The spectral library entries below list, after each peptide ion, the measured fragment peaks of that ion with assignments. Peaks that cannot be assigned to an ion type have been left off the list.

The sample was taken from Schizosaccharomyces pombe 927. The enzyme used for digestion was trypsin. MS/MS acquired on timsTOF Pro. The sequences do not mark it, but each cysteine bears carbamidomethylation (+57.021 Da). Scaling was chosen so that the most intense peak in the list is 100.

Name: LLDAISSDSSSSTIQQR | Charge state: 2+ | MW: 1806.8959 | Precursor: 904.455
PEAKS
303.176 ... 28 y2
342.199 ... 36 b3
413.233 ... 100 b4
431.232 ... 47 y3
526.328 ... 21 b5
544.325 ... 15 y4
585.354 ... 25 a6
613.352 ... 11 b6
645.368 ... 16 y5
682.384 ... 29 b7-H2O
700.384 ... 25 b7
732.409 ... 59 y6
733.850 ... 22 y14++
797.412 ... 18 b8-H2O
815.415 ... 20 b8
819.435 ... 3 y7
906.444 ... 9 y8
971.477 ... 18 b10-H2O
993.495 ... 13 y9
1108.517 ... 19 y10
1195.561 ... 15 y11
1282.608 ... 14 y12
1395.651 ... 12 y13
1581.704 ... 43 y15
$$$$
Est. probability: 99%

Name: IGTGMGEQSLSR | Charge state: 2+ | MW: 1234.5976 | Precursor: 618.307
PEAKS
454.218 ... 15 y8++
462.264 ... 9 y4
590.327 ... 40 y5
609.300 ... 10 precursor-H2O++
646.286 ... 8 b7
759.369 ... 9 y7-NH3
776.390 ... 100 y7
907.432 ... 9 y8
964.449 ... 10 y9
1065.492 ... 6 y10
$$$$
Est. probability: 99%

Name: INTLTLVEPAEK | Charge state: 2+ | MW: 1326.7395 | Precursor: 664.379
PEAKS
329.180 ... 27 b3
426.232 ... 9 y4-H2O
427.183 ... 7 int. EPAE
443.252 ... 17 int. TLVE
444.245 ... 85 y4
526.290 ... 8 b5-NH3
541.803 ... 8 y10-H2O++
542.305 ... 23 y10-NH3++
555.278 ... 22 y5-H2O
573.285 ... 39 y5
672.357 ... 29 y6
785.444 ... 62 y7
886.490 ... 100 y8
999.568 ... 7 y9
1100.637 ... 9 y10
$$$$
Est. probability: 99%

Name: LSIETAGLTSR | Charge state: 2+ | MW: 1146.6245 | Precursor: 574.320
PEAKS
296.193 ... 8 b3-H2O
346.171 ... 2 y3-NH3
359.158 ... 10 int. ETAG
363.197 ... 7 y3
443.246 ... 3 b4
465.260 ... 4 y9-H2O++
476.286 ... 3 y4
533.306 ... 69 y5
586.342 ... 4 y6-H2O
604.344 ... 33 y6
688.361 ... 4 y7-NH3
705.389 ... 100 y7
816.419 ... 21 y8-H2O
834.432 ... 62 y8
930.497 ... 4 y9-NH3
947.513 ... 21 y9
1034.545 ... 19 y10
$$$$
Est. probability: 99%